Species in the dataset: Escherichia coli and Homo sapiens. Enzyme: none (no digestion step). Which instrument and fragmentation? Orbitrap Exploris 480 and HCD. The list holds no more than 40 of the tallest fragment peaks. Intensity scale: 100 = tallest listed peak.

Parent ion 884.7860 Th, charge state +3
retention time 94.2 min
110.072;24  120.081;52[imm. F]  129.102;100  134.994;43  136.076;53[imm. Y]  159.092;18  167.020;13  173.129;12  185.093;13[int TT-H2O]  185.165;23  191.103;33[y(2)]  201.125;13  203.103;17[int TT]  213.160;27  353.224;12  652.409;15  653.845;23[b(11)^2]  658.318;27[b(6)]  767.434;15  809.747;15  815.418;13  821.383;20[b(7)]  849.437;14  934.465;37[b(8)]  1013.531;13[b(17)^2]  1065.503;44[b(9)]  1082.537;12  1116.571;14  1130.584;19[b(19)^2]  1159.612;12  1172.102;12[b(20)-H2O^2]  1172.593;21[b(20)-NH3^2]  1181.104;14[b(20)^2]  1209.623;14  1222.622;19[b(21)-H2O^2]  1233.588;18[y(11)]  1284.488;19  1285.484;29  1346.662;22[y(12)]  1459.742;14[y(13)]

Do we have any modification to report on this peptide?
No, none to report.

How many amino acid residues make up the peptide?
It has 23 residues.

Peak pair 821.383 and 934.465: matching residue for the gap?
A residue mass of 113.084, that of leucine or isoleucine (L/I), matches the observed gap of 113.082.

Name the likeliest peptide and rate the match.
GRDLTDYLMKILTERGYSFTTTA [high, 99%]

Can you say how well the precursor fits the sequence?
Using the theoretical m/z of 884.7828, one obtains an error of +3.6 ppm.